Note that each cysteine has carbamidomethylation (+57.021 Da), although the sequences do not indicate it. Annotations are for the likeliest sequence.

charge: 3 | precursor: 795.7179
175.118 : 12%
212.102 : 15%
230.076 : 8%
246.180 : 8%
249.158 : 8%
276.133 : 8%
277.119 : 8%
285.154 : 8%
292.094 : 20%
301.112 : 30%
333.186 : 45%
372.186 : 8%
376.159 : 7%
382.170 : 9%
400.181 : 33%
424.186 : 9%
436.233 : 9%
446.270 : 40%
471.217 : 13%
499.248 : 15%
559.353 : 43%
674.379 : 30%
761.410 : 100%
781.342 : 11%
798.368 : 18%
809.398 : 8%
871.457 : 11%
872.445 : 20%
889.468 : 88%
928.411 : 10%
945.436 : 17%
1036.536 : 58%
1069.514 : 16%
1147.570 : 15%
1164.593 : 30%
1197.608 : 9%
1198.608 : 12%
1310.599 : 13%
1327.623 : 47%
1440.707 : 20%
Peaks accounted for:
m/z 175.12: y1+ +R
m/z 333.19: y3+ +GT
m/z 446.27: y4+ +L
m/z 559.35: y5+ +I
m/z 674.38: y6+ +D
m/z 761.41: y7+ +S
m/z 889.47: y8+ +Q
m/z 1036.54: y9+ +F
m/z 1164.59: y10+ +Q
m/z 1327.62: y11+ +M(+31.99)
m/z 1440.71: y12+ +L
m/z 400.18: b5+
m/z 499.25: b6+ +V
m/z 798.37: b9+ +ANN
m/z 945.44: b10+ +F
m/z 871.46: y8-H2O+
m/z 872.45: y8-NH3+
m/z 436.23: y8-H2O++
m/z 1147.57: y10-NH3+
m/z 1310.60: y11-NH3+
m/z 382.17: b5-H2O+
m/z 781.34: b9-NH3+
m/z 928.41: b10-NH3+
m/z 372.19: a5+
m/z 230.08: int DGG
m/z 276.13: int QF
m/z 277.12: int LM(+31.99)
m/z 285.15: int VAN
m/z 292.09: int M(+31.99)Q
m/z 301.11: int DGGA
m/z 376.16: int NNF
m/z 424.19: int FLM(+31.99)
Match: VDGGAVANNFLM(+31.99)QFQSDILGTR
Confidence: 90%
Mods: dioxidation on M12 | Neutral mass: 2384.132 Da

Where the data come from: The enzyme used for digestion was trypsin. Acquired on Orbitrap Fusion Lumos with HCD.